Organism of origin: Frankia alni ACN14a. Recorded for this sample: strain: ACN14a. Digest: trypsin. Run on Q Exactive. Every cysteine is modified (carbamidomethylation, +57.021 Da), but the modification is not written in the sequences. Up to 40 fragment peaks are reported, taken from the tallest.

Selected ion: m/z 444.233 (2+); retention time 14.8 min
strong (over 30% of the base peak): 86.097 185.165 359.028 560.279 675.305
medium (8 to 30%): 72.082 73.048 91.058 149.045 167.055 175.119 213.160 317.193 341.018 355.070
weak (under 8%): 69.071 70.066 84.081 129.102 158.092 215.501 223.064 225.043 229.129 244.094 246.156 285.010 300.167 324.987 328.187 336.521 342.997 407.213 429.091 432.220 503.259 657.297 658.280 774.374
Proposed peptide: IVDGADAAR
Estimated confidence: 99%
Next best: none
Calculated monoisotopic mass: 886.4508 Da; Share of listed intensity explained: 63%; From protein: Dihydrolipoamide acetyltransferase component of pyruvate dehydrogenase complex (sucB, Q0RFF3); Location: 473-481; Organism: Frankia alni; Observed mass: 886.451 Da; Stretches of unproven order: none
Annotation:
ion	m/z
imm. V	72.082
imm. L/I	86.097
y1-NH3	158.092
y1	175.119
a2	185.165
b2	213.160
y2-NH3	229.129
internal DGA	244.094
y2	246.156
y3-NH3	300.167
y3	317.193
b3	328.187
y4	432.220
y5	503.259
y6	560.279
y7-H2O	657.297
y7-NH3	658.280
y7	675.305
y8	774.374